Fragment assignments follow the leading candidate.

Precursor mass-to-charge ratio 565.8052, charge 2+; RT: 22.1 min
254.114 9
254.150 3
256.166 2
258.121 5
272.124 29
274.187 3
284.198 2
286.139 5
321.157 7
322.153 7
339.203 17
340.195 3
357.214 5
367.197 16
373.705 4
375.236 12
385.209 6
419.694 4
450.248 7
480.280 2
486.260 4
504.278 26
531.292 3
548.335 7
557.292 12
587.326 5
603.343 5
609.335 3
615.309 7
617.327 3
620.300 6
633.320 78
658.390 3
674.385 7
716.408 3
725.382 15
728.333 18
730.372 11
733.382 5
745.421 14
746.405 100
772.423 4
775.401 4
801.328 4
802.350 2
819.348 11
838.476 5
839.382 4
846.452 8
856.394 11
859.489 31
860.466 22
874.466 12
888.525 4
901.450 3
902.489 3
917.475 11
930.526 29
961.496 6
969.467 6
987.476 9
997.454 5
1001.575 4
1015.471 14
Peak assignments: 274.19 is y2; 375.24 is y3; 504.28 is y4; 633.32 is y5; 746.41 is y6; 373.71 is y6^2; 859.49 is y7; 930.53 is y8; 272.12 is b3; 385.21 is b4; 615.31 is y5-18; 254.11 is b3-18; 367.20 is b4-18; 480.28 is b5-18; 357.21 is a4; 557.29 is parent-17^2; 256.17 is int AAL
Ranked matches:
* EAALLEETVR (0.99)
Chemical formula: C48H83N13O18; Precursor error: -1.8 ppm; Share of listed intensity explained: 53%; Bond coverage: 7 of 9; From protein: histidine kinase (MXAN_0928, Q1DDT4); Species: Myxococcus xanthus

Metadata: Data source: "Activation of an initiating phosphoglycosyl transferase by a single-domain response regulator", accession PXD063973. This one is from Myxococcus xanthus DK 1622. Sample conditions: strain: DK1622 background; material: cells. The digesting enzyme was trypsin. Run on Orbitrap Exploris 480, fragmented with HCD.